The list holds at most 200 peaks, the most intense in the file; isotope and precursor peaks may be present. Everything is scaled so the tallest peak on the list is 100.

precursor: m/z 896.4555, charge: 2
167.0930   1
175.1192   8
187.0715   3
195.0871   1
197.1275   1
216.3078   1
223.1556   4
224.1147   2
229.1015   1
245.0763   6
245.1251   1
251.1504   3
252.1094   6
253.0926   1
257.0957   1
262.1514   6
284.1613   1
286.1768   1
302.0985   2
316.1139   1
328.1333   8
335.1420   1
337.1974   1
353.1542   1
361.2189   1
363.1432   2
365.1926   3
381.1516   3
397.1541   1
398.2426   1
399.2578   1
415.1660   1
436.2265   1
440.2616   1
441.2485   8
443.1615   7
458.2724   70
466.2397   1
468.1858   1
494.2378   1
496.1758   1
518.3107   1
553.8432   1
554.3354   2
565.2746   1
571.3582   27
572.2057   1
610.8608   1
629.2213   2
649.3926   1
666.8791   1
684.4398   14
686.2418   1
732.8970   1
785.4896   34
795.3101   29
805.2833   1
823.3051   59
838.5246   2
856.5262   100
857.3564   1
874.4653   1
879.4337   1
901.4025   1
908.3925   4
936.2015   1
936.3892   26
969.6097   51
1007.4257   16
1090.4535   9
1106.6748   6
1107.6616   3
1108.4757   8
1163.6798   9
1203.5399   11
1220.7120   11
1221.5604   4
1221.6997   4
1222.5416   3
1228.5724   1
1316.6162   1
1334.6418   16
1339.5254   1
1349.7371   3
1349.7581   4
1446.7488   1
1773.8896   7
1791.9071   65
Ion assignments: GH-28 internal at 167.0930, y1 at 175.1192, AD internal at 187.0715, GH internal at 195.0871, PV internal at 197.1275, HI-28 internal at 223.1556, a2 at 229.1015, DE internal at 245.0763, y2-17 at 245.1251, HI internal at 251.1504, GGH internal at 252.1094, b2 at 257.0957, y2 at 262.1514, PVS internal at 284.1613, IAT internal at 286.1768, DEG internal at 302.0985, ADE internal at 316.1139, b3 at 328.1333, y3 at 361.2189, GGHI internal at 365.1926, EGGH internal at 381.1516, IATL internal at 399.2578, a4 at 415.1660, y4-18 at 440.2616, y4-17 at 441.2485, b4 at 443.1615, y4 at 458.2724, y10(2+) at 553.8432, y5-17 at 554.3354, y5 at 571.3582, b5 at 572.2057, y12(2+) at 610.8608, b6 at 629.2213, y6 at 684.4398, b7 at 686.2418, y14(2+) at 732.8970, y7 at 785.4896, a8 at 795.3101, b8 at 823.3051, y8 at 856.5262, a9 at 908.3925, b9 at 936.3892, y9 at 969.6097, b10 at 1007.4257, y10 at 1106.6748, b11 at 1108.4757, b12-18 at 1203.5399, y12 at 1220.7120, b12 at 1221.5604, b13 at 1334.6418, y13 at 1349.7581, p at 1791.9071
Call: C[Pyro-carbamidomethyl]LADEGGHIATLLPVSR, more likely than not, 75%

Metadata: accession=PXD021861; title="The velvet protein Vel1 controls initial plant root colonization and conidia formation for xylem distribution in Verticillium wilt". Derived from Verticillium dahliae JR2. Conditions of this sample: strain: JR2; material: mycelium; medium: potato dextrose medium; time: 72 h growth; extract: GFP-Trap affinity pull-down. Protease used: trypsin. Source instrument: Q Exactive HF. Fragments with a clear isotope pattern were recalculated as singly charged ions.